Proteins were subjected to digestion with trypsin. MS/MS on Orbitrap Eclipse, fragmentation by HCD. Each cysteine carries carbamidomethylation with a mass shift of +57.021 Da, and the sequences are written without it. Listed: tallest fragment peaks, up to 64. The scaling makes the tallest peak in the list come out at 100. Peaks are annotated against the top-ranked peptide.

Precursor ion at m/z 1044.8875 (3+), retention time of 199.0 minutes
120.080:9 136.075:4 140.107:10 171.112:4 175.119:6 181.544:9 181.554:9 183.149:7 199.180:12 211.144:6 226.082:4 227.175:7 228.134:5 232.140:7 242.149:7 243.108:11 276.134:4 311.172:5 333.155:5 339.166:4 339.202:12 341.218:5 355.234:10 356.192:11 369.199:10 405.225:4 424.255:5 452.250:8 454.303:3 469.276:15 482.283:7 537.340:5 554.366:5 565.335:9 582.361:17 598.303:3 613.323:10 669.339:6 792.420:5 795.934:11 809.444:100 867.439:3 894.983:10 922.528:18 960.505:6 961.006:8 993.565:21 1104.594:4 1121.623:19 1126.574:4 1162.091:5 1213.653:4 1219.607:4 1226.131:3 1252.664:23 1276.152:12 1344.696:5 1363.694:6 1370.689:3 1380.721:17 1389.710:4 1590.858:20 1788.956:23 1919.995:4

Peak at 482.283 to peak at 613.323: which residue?
With a residue mass of 131.040, methionine (M) matches the gap of 131.040.

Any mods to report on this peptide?
Modifications to report: none.

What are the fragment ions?
175.12 (y1), 232.14 (y2), 369.20 (y3), 482.28 (y4), 613.32 (y5), 809.44 (y7), 405.23 (y7 2+), 922.53 (y8), 993.57 (y9), 1121.62 (y10), 1252.66 (y11), 1380.72 (y12), 1590.86 (y14), 795.93 (y14 2+), 1788.96 (y16), 894.98 (y16 2+), 1920.00 (y17), 960.51 (y17 2+), 1126.57 (y20 2+), 1162.09 (y21 2+), 1219.61 (y22 2+), 1276.15 (y23 2+), 1389.71 (y25 2+), 227.18 (b2), 355.23 (b3), 469.28 (b4), 582.36 (b5), 1213.65 (b11), 1344.70 (b12), 792.42 (y7-NH3), 1104.59 (y10-NH3), 1363.69 (y12-NH3), 452.25 (b4-NH3), 565.34 (b5-NH3), 199.18 (a2), 554.37 (a5), 183.15 (internal-PI-CO), 211.14 (internal-PI), 228.13 (internal-NI), 242.15 (internal-LQ), 243.11 (internal-QN), 276.13 (internal-FQ), 333.16 (internal-GFQ), 339.20 (internal-PIQ), 341.22 (internal-NIL), 356.19 (internal-LQN), 598.30 (internal-PIQMQ), 669.34 (internal-PIQMQA), 120.08 (F immonium), 961.01 (y17 2+ isotope)

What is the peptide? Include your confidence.
LLQNILDAGFQMPTPIQMQAIPVMLHGR (very high)

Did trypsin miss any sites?
None were missed.